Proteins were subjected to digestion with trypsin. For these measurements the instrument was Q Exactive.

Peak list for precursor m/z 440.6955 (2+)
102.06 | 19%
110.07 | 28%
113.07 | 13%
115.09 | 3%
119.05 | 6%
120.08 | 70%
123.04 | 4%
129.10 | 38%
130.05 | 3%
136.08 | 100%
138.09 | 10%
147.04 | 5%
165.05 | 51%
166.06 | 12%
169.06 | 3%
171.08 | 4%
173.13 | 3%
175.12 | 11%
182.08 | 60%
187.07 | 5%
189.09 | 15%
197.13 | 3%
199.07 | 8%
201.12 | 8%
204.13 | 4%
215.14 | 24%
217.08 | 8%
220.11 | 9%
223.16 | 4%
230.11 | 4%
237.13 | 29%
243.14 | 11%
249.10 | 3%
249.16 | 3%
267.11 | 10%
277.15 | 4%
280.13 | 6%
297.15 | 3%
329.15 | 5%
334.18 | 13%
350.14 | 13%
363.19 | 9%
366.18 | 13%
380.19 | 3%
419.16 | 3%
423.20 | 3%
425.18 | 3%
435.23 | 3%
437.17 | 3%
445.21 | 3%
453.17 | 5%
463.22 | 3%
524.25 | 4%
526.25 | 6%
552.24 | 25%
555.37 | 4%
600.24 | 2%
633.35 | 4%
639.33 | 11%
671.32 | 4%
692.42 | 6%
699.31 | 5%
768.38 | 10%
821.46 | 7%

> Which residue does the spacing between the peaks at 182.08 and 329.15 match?
Difference 147.07, in line with phenylalanine (F) (residue mass 147.07).

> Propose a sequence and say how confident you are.
VHEGEFY [probable, 95%]

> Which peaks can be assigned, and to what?
imm. E = 102.06; imm. H = 110.07; imm. F = 120.08; imm. Y = 136.08; internal-EG-H2O = 169.06; y1+ = 182.08; internal-EG = 187.07; b2+ = 237.13; internal-HE = 267.11; y2+ = 329.15; b3+ = 366.18; b4+ = 423.20; internal-HEGE = 453.17; a5+ = 524.25; b5+ = 552.24; a6+ = 671.32; b6+ = 699.31

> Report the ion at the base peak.
m/z 136.08 is assigned as imm. Y, that is, the immonium ion of tyrosine.

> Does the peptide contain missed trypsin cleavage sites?
There are none.